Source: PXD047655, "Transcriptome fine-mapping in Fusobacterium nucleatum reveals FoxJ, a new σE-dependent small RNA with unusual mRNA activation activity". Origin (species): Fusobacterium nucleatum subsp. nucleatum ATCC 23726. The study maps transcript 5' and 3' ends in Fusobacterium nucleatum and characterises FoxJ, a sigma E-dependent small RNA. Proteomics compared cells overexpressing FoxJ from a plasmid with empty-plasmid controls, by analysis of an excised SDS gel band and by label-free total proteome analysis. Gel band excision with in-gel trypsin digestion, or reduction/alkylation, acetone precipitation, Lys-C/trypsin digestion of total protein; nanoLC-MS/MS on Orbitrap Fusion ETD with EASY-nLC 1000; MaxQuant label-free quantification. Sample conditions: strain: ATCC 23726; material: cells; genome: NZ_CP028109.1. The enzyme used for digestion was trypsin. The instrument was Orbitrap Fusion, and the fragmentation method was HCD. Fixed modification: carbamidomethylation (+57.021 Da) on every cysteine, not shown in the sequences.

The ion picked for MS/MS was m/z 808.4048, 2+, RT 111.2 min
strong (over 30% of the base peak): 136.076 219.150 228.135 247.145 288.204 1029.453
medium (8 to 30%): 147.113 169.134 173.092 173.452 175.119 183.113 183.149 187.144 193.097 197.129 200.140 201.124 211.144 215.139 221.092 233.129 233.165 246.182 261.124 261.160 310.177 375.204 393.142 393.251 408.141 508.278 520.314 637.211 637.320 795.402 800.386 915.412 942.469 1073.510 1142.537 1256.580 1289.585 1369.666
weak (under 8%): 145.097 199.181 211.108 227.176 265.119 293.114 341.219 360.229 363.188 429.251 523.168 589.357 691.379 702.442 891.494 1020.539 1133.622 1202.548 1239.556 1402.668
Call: VFLNLNDYEDFVK (99%)
Mods: none
Elemental formula: C76H110N16O23
Share of listed intensity explained: 59%
Cleavages seen: 11 of 12
Protein match: tRNA uridine 5-carboxymethylaminomethyl modification enzyme MnmG 1 (mnmG1, Q8RHA1)
Residues: 532-544
Assigned peaks: y1 at 147.11; y2 at 246.18; y3 at 393.25; y4 at 508.28; y5 at 637.32; y6 at 800.39; y7 at 915.41; y8 at 1029.45; y9 at 1142.54; y10 at 1256.58; y11 at 1369.67; b2 at 247.15; b3 at 360.23; y10-NH3 at 1239.56; a2 at 219.15; internal-LN-CO at 200.14; internal-LN at 228.14; internal-FL-CO at 233.17; internal-FL at 261.16; internal-YE-CO at 265.12; internal-YE at 293.11; internal-LNL at 341.22; internal-FLN at 375.20; internal-NDY at 393.14; internal-DYE at 408.14; internal-DYED at 523.17; imm. Y at 136.08